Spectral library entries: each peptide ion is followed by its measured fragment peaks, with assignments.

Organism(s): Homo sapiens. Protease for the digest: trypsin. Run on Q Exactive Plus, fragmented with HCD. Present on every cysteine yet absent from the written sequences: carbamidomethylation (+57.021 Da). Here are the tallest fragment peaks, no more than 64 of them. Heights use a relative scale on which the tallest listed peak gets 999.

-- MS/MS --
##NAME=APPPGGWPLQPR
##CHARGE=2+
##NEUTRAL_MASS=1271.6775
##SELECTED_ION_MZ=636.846
110.071 <139>
117.102 <67>
120.080 <78>
126.054 <38>
129.102 <244>
130.086 <76>
136.076 <141>
141.102 <537> a2
143.119 <52>
147.113 <85>
169.097 <401> b2
175.120 <129> y1
195.112 <60> internal-PP
199.263 <40>
214.119 <42>
224.639 <43>
227.102 <46>
260.106 <66>
266.151 <91> b3
290.081 <61>
298.141 <45>
373.029 <41>
389.147 <48>
504.276 <137> y9²⁺
532.329 <41>
537.301 <64>
552.802 <848> y10²⁺
601.328 <452> y11²⁺
608.373 <65>
610.368 <177> y5
628.346 <44>
631.307 <49>
631.813 <57>
656.271 <55>
674.981 <45>
711.334 <41>
789.343 <105>
826.386 <113>
827.378 <51>
910.493 <119> y8
939.458 <44>
1007.537 <425> y9
1015.548 <58>
1104.596 <999> y10
Confidence: high